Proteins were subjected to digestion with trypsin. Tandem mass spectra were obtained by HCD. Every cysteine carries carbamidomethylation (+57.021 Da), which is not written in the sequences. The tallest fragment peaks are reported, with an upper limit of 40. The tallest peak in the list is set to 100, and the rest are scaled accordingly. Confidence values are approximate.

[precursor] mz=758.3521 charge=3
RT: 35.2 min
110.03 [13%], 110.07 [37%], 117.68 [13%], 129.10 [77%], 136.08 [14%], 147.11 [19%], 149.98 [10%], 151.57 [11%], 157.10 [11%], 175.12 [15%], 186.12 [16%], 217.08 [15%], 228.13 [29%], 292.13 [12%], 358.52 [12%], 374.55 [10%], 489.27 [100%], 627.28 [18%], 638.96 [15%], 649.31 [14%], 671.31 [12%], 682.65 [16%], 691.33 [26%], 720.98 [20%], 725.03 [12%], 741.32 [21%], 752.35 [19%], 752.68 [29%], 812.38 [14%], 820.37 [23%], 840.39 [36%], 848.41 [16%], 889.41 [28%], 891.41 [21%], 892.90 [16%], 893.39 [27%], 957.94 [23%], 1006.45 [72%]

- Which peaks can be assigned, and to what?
  - 147.11: y1 +K
- 489.27: y5
- 691.33: y7 +SD
- 820.37: y8 +E
- 1006.45: y9 +W
- 889.41: y16²⁺
- 957.94: y17²⁺ +H
- 638.96: y17³⁺
- 682.65: y18³⁺ +M
- 228.13: b2 +LN
- 627.28: b5 +MHM
- 741.32: b6 +N
- 840.39: b7 +V
- 892.90: b15²⁺
- 129.10: y1-H2O
- 752.35: precursor-H2O³⁺
- 752.68: precursor-NH3³⁺
- 186.12: GK internal
- 217.08: ES internal
- 110.07: immonium H

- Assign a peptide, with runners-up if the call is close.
  LNMHMNVQNGKWESDPSGTK
Confidence: very strong, 99%